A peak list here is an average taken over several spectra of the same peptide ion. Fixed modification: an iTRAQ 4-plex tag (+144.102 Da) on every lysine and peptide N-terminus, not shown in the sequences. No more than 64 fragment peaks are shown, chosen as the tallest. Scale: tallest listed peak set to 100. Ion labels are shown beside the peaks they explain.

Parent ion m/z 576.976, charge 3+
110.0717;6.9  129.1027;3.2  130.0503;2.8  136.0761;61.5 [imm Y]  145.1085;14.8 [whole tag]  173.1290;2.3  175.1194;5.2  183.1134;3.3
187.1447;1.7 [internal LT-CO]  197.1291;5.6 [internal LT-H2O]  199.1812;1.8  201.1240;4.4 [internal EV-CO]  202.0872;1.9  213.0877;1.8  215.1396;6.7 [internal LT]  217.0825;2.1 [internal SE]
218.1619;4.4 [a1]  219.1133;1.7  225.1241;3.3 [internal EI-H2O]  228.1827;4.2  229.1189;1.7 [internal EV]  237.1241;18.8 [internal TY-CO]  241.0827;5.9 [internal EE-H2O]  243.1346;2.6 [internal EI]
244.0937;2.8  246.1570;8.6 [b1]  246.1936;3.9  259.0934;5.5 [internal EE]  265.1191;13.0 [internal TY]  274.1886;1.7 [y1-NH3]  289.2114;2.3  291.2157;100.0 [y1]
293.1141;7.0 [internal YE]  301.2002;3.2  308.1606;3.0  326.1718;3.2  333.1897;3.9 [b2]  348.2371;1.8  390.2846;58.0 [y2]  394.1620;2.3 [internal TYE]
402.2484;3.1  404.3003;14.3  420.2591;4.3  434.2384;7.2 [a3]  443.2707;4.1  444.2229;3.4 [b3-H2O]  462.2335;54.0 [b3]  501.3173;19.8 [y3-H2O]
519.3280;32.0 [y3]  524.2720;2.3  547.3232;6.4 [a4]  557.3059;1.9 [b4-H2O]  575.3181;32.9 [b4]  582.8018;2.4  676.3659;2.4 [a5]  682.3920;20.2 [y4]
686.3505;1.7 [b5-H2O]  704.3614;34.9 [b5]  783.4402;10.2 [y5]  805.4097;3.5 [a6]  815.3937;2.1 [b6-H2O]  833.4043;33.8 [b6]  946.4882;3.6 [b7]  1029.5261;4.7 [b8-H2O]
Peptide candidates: {"TSEIEELTYEVK": "99%"}
Modifications: only the fixed ones
Theoretical neutral mass: 1727.9073 Da
Explained intensity: 88%
Bond coverage: 11 of 11
Residues whose order the peaks leave open: none

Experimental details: Material from Plasmodium falciparum was analysed. These are HCD spectra.